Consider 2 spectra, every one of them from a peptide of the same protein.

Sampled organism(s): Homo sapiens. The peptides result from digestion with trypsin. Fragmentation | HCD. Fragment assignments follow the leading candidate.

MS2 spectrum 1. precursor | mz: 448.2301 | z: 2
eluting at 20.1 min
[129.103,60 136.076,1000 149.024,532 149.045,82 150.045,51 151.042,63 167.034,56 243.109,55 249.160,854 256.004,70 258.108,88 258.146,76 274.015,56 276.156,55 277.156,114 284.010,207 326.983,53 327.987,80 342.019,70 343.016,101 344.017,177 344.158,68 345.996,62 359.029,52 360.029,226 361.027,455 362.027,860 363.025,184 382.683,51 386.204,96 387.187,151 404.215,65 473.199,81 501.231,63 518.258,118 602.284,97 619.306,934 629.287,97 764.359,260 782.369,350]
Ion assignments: immonium Y at 136.076; y5 at 619.306; a2 at 249.160; y6 at 782.369; y6-H2O at 764.359; y3-NH3 at 387.187; y4 at 518.258; b2 at 277.156; y3-H2O at 386.204; internal QE at 258.108; internal TNQE at 473.199; y2-H2O at 258.146; internal TNQ at 344.158; y3 at 404.215; y4-NH3 at 501.231; y1-H2O at 129.103; y2 at 276.156; internal NQ at 243.109; y6-H2O²⁺ at 382.683
Sequence: IYTNQEK - confident

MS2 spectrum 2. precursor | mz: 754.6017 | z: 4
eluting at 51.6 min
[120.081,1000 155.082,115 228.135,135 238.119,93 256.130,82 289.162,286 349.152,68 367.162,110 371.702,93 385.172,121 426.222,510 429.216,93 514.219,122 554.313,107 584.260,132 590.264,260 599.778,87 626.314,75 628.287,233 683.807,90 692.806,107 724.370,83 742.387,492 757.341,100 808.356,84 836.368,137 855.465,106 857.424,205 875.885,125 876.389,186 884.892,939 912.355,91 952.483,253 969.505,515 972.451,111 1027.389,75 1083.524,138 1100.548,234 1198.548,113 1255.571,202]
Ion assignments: immonium F at 120.081; y17²⁺ at 884.892; b9 at 969.505; y4 at 426.222; y3 at 289.162; y17³⁺ at 590.264; b9-NH3 at 952.483; b10 at 1100.548; y12²⁺ at 628.287; y8 at 857.424; y12 at 1255.571; y17-H2O²⁺ 13C at 876.389; b10-NH3 at 1083.524; y16²⁺ at 836.368; internal LN at 228.135; y17-H2O²⁺ at 875.885; internal PGTEE at 514.219; internal PGTE at 385.172; internal PG at 155.082; y11 at 1198.548; y9 at 972.451; y5 at 554.313; y13²⁺ at 692.806; b8 at 855.465; internal PGT-H2O at 238.119; y7²⁺ at 371.702; y8²⁺ at 429.216; y13-H2O²⁺ at 683.807; y11²⁺ at 599.778; b7-H2O at 724.370; internal PGT at 256.130; internal PDSVLN at 626.314
Sequence: FPVPDSVLNMFPGTEEGPEDDSTKHGGR - confident

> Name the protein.
U6 snRNA phosphodiesterase 1 (USB1, Q9BQ65).

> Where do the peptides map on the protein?
FPVPDSVLNMFPGTEEGPEDDSTKHGGR (43-70), IYTNQEK (160-166).

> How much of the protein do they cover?
They cover 35 of 265 residues (13%).